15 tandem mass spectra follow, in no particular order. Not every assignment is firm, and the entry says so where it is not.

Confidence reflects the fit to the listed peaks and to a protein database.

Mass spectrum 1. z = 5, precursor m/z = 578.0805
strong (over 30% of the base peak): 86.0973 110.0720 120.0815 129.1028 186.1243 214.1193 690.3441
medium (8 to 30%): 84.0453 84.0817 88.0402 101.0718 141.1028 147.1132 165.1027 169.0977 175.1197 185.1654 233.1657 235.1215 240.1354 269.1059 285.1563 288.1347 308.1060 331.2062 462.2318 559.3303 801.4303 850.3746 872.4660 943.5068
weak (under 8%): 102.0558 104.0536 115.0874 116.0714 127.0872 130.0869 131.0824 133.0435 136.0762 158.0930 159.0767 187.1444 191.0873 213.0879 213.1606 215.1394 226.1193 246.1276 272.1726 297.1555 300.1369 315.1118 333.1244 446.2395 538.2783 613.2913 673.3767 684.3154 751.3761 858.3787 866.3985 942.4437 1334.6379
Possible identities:
#1 FLMHPAEEKPDEKPGADKDTGFDVGR	90%
Formula: C126H192N34O42S | Share of listed intensity explained: 37% | From protein: Transcriptional regulator BetI (SRIMR7_37920, A0ABY3ZCM4) | Measured neutral mass: 2885.366 Da | Residues the ladder does not order: F1-K13, P14-K18, T20-G21, V24-G25
Peak annotations:
E-H2O immonium	84.0453
K-NH3 immonium	84.0817
L/I immonium	86.0973
D immonium	88.0402
E immonium	102.0558
M immonium	104.0536
H immonium	110.0720
F immonium	120.0815
y1-NH3	158.0930
y1	175.1197
internal PGA	226.1193
a2	233.1657
y5++	297.1555
y3	331.2062
y4	446.2395
y7	751.3761
y8	866.3985
y13	1334.6379

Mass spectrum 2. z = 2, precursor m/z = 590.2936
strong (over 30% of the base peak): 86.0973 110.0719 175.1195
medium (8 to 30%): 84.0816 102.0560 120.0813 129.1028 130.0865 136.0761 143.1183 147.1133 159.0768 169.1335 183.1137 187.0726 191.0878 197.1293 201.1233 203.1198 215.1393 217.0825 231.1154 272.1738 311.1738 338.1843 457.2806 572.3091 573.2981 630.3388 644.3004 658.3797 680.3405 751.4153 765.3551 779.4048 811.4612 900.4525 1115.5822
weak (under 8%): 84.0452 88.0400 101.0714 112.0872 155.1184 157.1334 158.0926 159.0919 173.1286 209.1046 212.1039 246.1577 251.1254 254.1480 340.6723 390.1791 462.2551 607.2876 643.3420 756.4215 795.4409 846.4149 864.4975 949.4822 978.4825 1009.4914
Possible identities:
#1 AVYSEPAWTR	99%
Formula: C54H78N14O16 | Share of listed intensity explained: 18% | From protein: Non-heme bromoperoxidase BPO-A2 (bpoA2, A0ABY3Z8F9) | Measured neutral mass: 1178.573 Da | Residues the ladder does not order: A1-V2, S4-E5, P6-A7, W8-T9
Peak annotations:
E-H2O immonium	84.0452
E immonium	102.0560
R-NH3 immonium	112.0872
Y immonium	136.0761
a2	143.1183
y1-NH3	158.0926
W immonium	159.0919
y1	175.1195
y3	462.2551
y5	630.3388
y7	846.4149
y8	1009.4914

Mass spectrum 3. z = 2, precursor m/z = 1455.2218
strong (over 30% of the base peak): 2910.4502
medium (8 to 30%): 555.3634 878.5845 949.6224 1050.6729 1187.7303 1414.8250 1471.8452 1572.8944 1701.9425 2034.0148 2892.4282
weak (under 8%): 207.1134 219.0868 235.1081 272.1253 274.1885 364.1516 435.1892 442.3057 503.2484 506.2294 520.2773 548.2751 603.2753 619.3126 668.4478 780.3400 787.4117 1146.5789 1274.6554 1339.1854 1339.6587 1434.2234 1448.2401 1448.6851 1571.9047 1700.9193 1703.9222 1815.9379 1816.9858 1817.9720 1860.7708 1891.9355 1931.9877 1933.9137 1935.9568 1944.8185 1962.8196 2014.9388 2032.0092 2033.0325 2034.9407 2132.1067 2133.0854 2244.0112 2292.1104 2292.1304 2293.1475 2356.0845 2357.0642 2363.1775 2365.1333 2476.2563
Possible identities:
#1 YAEALAC(cam)VTDDETGPEHTAPLLPALVR	99%
Formula: C127H201N33O43S | Share of listed intensity explained: 30% | From protein: DUF5107 domain-containing protein (SRIMR7_07075, A0ABY3YV89) | Measured neutral mass: 2908.429 Da | Residues the ladder does not order: Y1-A2, C7-E12, T13-E16, P20-L21, P23-L25, V26-R27
Peak annotations:
a2	207.1134
b2	235.1081
internal AEA	272.1253
y2	274.1885
b3	364.1516
b4	435.1892
a5	520.2773
b5	548.2751
y5	555.3634
b6	619.3126
y6	668.4478
y8	878.5845
y9	949.6224
y10	1050.6729
y11	1187.7303
y15	1571.9047

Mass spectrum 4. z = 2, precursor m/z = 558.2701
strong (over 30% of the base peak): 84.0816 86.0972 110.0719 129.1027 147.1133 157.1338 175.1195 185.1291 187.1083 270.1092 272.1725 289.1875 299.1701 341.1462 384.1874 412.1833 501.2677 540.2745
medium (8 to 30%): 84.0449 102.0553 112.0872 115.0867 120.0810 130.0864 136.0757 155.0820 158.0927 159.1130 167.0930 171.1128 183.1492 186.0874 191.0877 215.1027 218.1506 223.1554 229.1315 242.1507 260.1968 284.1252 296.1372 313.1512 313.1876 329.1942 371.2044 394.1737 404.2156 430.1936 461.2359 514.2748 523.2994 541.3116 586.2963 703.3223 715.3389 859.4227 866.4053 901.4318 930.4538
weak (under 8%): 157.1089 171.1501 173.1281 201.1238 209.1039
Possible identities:
#1 DVSVEAQDPR	99%
Formula: C45H74N14O19 | Share of listed intensity explained: 34% | From protein: Glutamine-dependent NAD(+) synthetase (nadE2, A0ABY3Z0W2) | Measured neutral mass: 1114.526 Da | Residues the ladder does not order: D1-V2, S3-V4, A6-D8
Peak annotations:
E-H2O immonium	84.0449
E immonium	102.0553
R-NH3 immonium	112.0872
y1-H2O	157.1089
y1-NH3	158.0927
y1	175.1195
a2	187.1083
b2	215.1027
y2	272.1725
b3-H2O	284.1252
internal QDP	341.1462
internal AQDP	412.1833
y5	586.2963
y6	715.3389
y8	901.4318

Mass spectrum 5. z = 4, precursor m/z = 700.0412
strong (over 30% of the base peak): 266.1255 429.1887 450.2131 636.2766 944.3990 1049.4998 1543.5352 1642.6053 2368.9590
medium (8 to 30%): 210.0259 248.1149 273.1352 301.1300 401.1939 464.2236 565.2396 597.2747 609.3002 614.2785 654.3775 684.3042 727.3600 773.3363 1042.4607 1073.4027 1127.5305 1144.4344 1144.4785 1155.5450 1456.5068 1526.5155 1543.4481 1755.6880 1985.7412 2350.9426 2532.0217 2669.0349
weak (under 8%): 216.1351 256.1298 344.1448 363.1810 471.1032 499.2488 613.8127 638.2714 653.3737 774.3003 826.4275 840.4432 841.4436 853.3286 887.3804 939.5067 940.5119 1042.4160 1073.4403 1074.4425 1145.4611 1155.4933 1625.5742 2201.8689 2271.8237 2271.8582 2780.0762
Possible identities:
#1 FERQHMDSSTSAASSSNYC(cam)NQMMK	60%
Measured neutral mass: 2796.136 Da
Peak annotations:
b7	944.3990

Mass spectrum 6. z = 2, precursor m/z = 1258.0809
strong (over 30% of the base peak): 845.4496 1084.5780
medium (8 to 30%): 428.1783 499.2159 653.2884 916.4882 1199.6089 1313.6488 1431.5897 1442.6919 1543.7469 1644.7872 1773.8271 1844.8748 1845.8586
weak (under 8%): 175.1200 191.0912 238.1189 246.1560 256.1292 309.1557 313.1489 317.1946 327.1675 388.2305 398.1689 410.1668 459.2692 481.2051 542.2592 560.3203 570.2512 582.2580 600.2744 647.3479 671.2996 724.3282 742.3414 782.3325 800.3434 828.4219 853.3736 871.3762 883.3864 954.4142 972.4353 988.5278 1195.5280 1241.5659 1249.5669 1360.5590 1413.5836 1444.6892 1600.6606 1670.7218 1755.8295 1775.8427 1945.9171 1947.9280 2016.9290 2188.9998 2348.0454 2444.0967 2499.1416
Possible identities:
#1 APSAGDATAETTENDPAAPTSTAAAAR	99%
Formula: C101H163N31O44 | Share of listed intensity explained: 89% | From protein: Squalene--hopene cyclase (shc1, A0ABY3YUN0) | Measured neutral mass: 2514.147 Da | Residues the ladder does not order: P2-S3, G5-D6, P16-A17, P19-T20
Peak annotations:
y1	175.1200
b3-H2O	238.1189
y2	246.1560
b3	256.1292
b4-H2O	309.1557
internal PSAG	313.1489
y3	317.1946
b4	327.1675
y4	388.2305
internal NDPA	398.1689
internal PSAGD	428.1783
y5	459.2692
b6-H2O	481.2051
b6	499.2159
a7	542.2592
y6	560.3203
b7	570.2512
y7	647.3479
b8-H2O	653.2884
b8	671.2996
b9-H2O	724.3282
b9	742.3414
y9-NH3	828.4219
y9	845.4496
b10-H2O	853.3736
b10	871.3762
y10	916.4882
b11-H2O	954.4142
b11	972.4353
y12	1084.5780
y13	1199.6089
precursor-NH3++	1249.5669
y14	1313.6488
b15-H2O	1413.5836
b15	1431.5897
y15	1442.6919
y16	1543.7469
y17	1644.7872
b18	1670.7218
y18-H2O	1755.8295
y18	1773.8271
y19	1844.8748
y20	1945.9171
y21	2016.9290
y23	2188.9998
y26	2444.0967

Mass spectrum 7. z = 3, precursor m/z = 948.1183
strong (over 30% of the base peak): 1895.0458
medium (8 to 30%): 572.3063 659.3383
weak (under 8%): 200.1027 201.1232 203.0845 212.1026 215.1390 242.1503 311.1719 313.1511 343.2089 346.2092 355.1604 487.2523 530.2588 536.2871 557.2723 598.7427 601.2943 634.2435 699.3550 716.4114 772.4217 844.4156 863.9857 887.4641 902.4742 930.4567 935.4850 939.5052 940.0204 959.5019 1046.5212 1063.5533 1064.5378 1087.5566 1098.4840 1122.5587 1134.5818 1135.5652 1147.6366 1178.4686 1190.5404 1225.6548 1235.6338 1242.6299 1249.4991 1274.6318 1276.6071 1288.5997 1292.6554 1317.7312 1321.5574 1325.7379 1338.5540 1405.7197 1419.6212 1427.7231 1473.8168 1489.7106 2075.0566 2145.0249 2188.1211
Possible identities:
#1 AMGDAGMTMTQTAAVIGTAQYLSPEQAK	90%
Formula: C119H196N32O42S3 | Share of listed intensity explained: 26% | From protein: non-specific serine/threonine protein kinase (pknB1, A0ABY3Z2C0) | Measured neutral mass: 2841.333 Da | Residues the ladder does not order: A1-M2, G3-A14, V15-I16, P24-E25, Q26-K28
Peak annotations:
y2-NH3	201.1232
b2	203.0845
internal AAV	242.1503
y3	346.2092
internal PEQ	355.1604
y5	572.3063
y6	659.3383
y7	772.4217
y8	935.4850
y9-NH3	1046.5212
y9	1063.5533
y10	1134.5818
b12-H2O	1178.4686
y11	1235.6338
b13-H2O	1249.4991
y12-H2O	1274.6318
y12	1292.6554
b14	1338.5540
b15-H2O	1419.6212

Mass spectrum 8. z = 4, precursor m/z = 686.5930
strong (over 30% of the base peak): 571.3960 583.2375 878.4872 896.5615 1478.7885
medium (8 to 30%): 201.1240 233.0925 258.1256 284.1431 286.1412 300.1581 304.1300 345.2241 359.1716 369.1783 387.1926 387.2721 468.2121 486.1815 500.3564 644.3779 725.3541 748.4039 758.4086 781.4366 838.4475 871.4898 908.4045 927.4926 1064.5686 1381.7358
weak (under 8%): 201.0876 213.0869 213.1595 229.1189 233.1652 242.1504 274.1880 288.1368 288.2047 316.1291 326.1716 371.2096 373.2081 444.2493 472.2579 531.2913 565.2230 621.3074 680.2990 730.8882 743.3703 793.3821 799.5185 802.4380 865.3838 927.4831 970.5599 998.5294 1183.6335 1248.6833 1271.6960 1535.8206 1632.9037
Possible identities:
#1 DAVTYWEVAETPPTGDDPLDALIVR	99%
Formula: C123H187N29O42 | Share of listed intensity explained: 42% | From protein: Mycothiol-dependent maleylpyruvate isomerase metal-binding domain-containing protein (SRIMR7_37675, A0ABY3ZCN6) | Measured neutral mass: 2742.343 Da | Residues the ladder does not order: D1-V3, Y5-E7, V8-T11, P13-T14, G15-D17, P18-D20, V24-R25
Peak annotations:
y2	274.1880
b3	286.1412
internal EVA	300.1581
internal DPL	326.1716
b4-H2O	369.1783
b4	387.1926
y3	387.2721
internal PPTGD	468.2121
internal PTGDD	486.1815
y4	500.3564
y5	571.3960
internal PPTGDD	583.2375
y14-H2O++	730.8882
b7	865.3838
y8	896.5615
y11	1183.6335
y13	1381.7358
y14	1478.7885

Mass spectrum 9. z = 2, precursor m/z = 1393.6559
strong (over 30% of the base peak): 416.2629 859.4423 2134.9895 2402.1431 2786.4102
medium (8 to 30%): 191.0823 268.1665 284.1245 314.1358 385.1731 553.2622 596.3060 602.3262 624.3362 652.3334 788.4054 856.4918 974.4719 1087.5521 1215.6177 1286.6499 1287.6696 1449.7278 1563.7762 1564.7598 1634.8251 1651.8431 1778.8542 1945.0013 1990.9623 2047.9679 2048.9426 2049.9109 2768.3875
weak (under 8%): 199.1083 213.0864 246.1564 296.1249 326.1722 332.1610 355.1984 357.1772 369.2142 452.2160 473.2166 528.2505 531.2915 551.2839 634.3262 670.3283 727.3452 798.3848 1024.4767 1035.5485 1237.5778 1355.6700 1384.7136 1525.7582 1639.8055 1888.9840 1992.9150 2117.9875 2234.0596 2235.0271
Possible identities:
#1 TPDAPAVSGPDGSANYAQLDAWADGIAR	99%
Formula: C120H180N34O43 | Share of listed intensity explained: 67% | From protein: Tyrocidine synthase 1 (tycA, A0ABY3ZDH1) | Measured neutral mass: 2785.297 Da | Residues the ladder does not order: T1-P2, P5-A6, G9-D11, G12-A14, G25-I26, A27-R28
Peak annotations:
b2	199.1083
internal PD	213.0864
y2	246.1564
internal PAV	268.1665
internal PDA	284.1245
b3-H2O	296.1249
b3	314.1358
internal PAVS	355.1984
a4	357.1772
b4	385.1731
y4	416.2629
internal PDAPA	452.2160
y5	531.2915
internal PDAPAV	551.2839
b6	553.2622
y6	602.3262
a7	624.3362
b7-H2O	634.3262
b7	652.3334
y7	788.4054
y8	859.4423
y9	974.4719
y20++	1024.4767
y10	1087.5521
y11	1215.6177
y12	1286.6499
y13	1449.7278
y14	1563.7762
y17	1778.8542
y20	2047.9679
y21-NH3	2117.9875
y21	2134.9895
y22	2234.0596
y24	2402.1431

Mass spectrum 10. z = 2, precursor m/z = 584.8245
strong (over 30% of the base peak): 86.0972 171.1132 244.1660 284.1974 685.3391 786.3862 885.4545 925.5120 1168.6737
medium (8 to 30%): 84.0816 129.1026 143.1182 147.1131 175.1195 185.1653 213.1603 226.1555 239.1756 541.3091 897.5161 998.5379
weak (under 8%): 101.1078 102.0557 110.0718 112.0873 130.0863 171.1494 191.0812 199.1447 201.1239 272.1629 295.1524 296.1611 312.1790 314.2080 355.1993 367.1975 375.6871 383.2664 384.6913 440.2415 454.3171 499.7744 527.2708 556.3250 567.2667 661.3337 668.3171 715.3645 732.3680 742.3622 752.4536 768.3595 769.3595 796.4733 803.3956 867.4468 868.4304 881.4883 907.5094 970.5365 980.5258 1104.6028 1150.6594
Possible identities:
#1 AVIVTTGSQHR	99%
Formula: C49H85N17O16 | Share of listed intensity explained: 58% | From protein: Thioredoxin reductase (trxB1, A0ABY3Z495) | Measured neutral mass: 1167.634 Da | Residues the ladder does not order: A1-V2, T6-G7
Peak annotations:
L/I immonium	86.0972
H immonium	110.0718
R-NH3 immonium	112.0873
a2	143.1182
b2	171.1132
y1	175.1195
internal VI-CO	185.1653
internal VT	201.1239
internal VI	213.1603
b3	284.1974
y2-NH3	295.1524
y2	312.1790
internal IVT	314.2080
b4	383.2664
y7-H2O++	384.6913
y3	440.2415
y9++	499.7744
y4	527.2708
y5-NH3	567.2667
y6-NH3	668.3171
y6	685.3391
y7-NH3	769.3595
y7	786.3862
y8-H2O	867.4468
y8-NH3	868.4304
y8	885.4545
y9-H2O	980.5258
y9	998.5379

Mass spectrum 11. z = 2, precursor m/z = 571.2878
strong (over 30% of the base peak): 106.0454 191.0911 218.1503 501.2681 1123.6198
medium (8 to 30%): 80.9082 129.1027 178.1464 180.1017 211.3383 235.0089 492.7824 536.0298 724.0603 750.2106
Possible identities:
#1 LM(ox)KHDPADAK	60%
Measured neutral mass: 1140.561 Da
Peak annotations:
y1-H2O	129.1027
y2	218.1503
y5	501.2681

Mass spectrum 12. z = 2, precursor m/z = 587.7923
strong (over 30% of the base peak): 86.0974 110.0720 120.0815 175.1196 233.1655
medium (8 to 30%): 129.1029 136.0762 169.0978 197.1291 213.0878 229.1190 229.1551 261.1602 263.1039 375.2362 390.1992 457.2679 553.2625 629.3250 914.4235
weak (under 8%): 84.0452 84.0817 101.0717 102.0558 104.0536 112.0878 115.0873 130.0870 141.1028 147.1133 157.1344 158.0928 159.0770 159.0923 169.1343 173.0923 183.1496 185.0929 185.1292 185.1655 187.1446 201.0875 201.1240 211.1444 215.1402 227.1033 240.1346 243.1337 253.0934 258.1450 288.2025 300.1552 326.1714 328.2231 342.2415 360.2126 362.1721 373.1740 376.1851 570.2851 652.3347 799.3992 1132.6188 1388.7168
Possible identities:
#1 FLDFVYNEK	99%
Formula: C57H79N11O16 | Share of listed intensity explained: 55% | From protein: Multiple sugar-binding protein (msmE1, A0ABY3Z0C5) | Measured neutral mass: 1173.570 Da | Residues the ladder does not order: F1-L2, N7-E8
Peak annotations:
E-H2O immonium	84.0452
K-NH3 immonium	84.0817
L/I immonium	86.0974
E immonium	102.0558
F immonium	120.0815
y1-H2O	129.1029
y1-NH3	130.0870
Y immonium	136.0762
y1	147.1133
internal LD-CO	201.1240
internal LD	229.1190
a2	233.1655
y2-H2O	258.1450
b2	261.1602
internal DF	263.1039
internal DFV	362.1721
y3-NH3	373.1740
b3	376.1851
y3	390.1992
y4	553.2625
y5	652.3347
y6	799.3992
y7	914.4235

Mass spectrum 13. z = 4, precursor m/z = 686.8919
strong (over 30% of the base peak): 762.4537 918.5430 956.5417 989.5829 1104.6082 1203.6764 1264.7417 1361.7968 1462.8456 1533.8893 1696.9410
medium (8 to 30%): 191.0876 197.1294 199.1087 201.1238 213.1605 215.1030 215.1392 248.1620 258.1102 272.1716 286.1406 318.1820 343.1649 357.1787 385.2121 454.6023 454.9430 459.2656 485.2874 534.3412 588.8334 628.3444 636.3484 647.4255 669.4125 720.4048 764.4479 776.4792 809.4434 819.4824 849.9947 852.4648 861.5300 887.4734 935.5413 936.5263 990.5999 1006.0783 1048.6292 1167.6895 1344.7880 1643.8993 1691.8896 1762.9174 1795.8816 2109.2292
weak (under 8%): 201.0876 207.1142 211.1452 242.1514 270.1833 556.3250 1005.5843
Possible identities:
#1 VLASQHVSLLYATPPLLEAIAERPR	99%
Formula: C125H206N34O35 | Share of listed intensity explained: 33% | From protein: AMP-binding enzyme (SRIMR7_33115, A0ABY3ZB53) | Measured neutral mass: 2743.538 Da | Residues the ladder does not order: V1-L2, A3-H6, S8-L9, L16-I20, A21-R23, P24-R25
Peak annotations:
b2	213.1605
y2	272.1716
internal EAIA	385.2121
y12+++	454.6023
b9-H2O++	459.2656
y5	628.3444
b6	636.3484
b9	935.5413
y18++	1005.5843
y18++ isotope	1006.0783
b10	1048.6292
y10	1167.6895
y11	1264.7417
y12-NH3	1344.7880
y12	1361.7968
y13	1462.8456
y14	1533.8893
y15	1696.9410
y19	2109.2292

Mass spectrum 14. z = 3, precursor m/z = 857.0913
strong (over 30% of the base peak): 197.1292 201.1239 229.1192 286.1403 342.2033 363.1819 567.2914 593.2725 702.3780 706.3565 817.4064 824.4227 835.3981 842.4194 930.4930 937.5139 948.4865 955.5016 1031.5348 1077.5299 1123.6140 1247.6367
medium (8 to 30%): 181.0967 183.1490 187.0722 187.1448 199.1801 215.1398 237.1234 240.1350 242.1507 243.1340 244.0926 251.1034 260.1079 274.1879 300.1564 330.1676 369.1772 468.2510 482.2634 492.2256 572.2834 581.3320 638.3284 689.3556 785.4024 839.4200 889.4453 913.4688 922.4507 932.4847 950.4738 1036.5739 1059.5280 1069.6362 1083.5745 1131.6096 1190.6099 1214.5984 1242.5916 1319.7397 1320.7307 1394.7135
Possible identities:
#1 DLLLDSGAQAEEIMQLGFAGSTFR	90%
Formula: C112H177N29O38S | Share of listed intensity explained: 22% | From protein: ATP phosphoribosyltransferase (hisG, A0ABY3ZBY5) | Measured neutral mass: 2568.252 Da | Residues the ladder does not order: D1-L2, L4-A8, A10-E12, G17-F18, G20-R24
Peak annotations:
a2	201.1239
b2	229.1192
b3	342.2033
y5	567.2914
y6	638.3284
b8	785.4024
y8	842.4194
b9	913.4688
y9	955.5016
y10	1083.5745
y11	1214.5984
b12	1242.5916

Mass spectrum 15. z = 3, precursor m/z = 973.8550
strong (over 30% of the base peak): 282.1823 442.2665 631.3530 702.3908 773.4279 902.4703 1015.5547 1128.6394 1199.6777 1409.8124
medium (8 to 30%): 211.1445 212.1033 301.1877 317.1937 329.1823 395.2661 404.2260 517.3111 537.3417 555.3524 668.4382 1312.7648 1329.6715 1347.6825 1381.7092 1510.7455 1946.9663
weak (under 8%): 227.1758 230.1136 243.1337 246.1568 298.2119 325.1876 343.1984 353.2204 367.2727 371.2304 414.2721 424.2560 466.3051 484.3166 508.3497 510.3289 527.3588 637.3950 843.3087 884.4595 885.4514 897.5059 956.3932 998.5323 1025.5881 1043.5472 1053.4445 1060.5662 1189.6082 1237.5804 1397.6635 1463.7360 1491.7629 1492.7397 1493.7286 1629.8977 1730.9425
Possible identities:
#1 ASAVLILNDYETGYPIAILEAANISAAR	99%
Formula: C131H211N33O42 | Share of listed intensity explained: 91% | From protein: Alanine dehydrogenase (SRIMR7_37745, A0ABY3ZEW4) | Measured neutral mass: 2918.543 Da | Residues the ladder does not order: A1-A3, N8-D9, A27-R28
Peak annotations:
internal PI	211.1445
b3-H2O	212.1033
internal LI	227.1758
b3	230.1136
internal LE	243.1337
y2	246.1568
internal PIA	282.1823
internal IAI	298.2119
a4	301.1877
y3	317.1937
b4	329.1823
internal ISAA	343.1984
internal SAVL	371.2304
internal PIAI	395.2661
y4	404.2260
a5	414.2721
b5-H2O	424.2560
b5	442.2665
internal PIAIL	508.3497
y5	517.3111
a6	527.3588
b6-H2O	537.3417
b6	555.3524
y6	631.3530
internal PIAILE	637.3950
b7	668.4382
y7	702.3908
y8	773.4279
y9-H2O	884.4595
y9-NH3	885.4514
b9	897.5059
y9	902.4703
y10-NH3	998.5323
y10	1015.5547
b10-NH3	1043.5472
b10	1060.5662
y11	1128.6394
b11	1189.6082
y12	1199.6777
y13	1312.7648
b13-H2O	1329.6715
b13	1347.6825
y14	1409.8124
b14-H2O	1492.7397
b14-NH3	1493.7286
b14	1510.7455
y16	1629.8977
y17	1730.9425

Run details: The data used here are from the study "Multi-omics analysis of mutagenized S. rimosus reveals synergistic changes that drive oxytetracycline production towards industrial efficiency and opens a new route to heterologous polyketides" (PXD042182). The sample analysed here came from Streptomyces rimosus subsp. rimosus. For digestion, trypsin was used. The spectra were recorded on Q Exactive HF. Note that fragments of known charge are reported as if singly charged.